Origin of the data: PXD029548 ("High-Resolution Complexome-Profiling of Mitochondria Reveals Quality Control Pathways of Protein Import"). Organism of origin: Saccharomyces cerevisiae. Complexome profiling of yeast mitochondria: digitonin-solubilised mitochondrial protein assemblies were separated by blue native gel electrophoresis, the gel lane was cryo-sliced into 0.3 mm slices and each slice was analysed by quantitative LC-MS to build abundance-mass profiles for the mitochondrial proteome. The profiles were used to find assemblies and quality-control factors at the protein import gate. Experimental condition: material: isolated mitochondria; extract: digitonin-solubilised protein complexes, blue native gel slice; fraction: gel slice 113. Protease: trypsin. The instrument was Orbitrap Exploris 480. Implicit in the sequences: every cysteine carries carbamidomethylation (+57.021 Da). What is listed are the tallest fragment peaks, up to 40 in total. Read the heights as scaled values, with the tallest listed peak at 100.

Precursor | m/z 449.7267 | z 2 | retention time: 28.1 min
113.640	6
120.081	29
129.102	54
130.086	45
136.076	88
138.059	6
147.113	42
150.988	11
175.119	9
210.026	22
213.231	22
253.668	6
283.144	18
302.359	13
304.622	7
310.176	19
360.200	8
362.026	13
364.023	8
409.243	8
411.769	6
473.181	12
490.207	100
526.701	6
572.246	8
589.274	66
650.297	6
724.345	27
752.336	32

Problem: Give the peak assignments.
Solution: 129.102 y1-H2O; 130.086 y1-NH3; 136.076 imm. Y; 147.113 y1; 310.176 y2; 409.243 y3; 473.181 b4-NH3; 490.207 b4; 572.246 b5-NH3; 589.274 b5; 724.345 a6; 752.336 b6

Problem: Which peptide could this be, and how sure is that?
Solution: {"RMSDVYK": "95%"}

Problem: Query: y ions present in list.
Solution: y1, y2 and y3.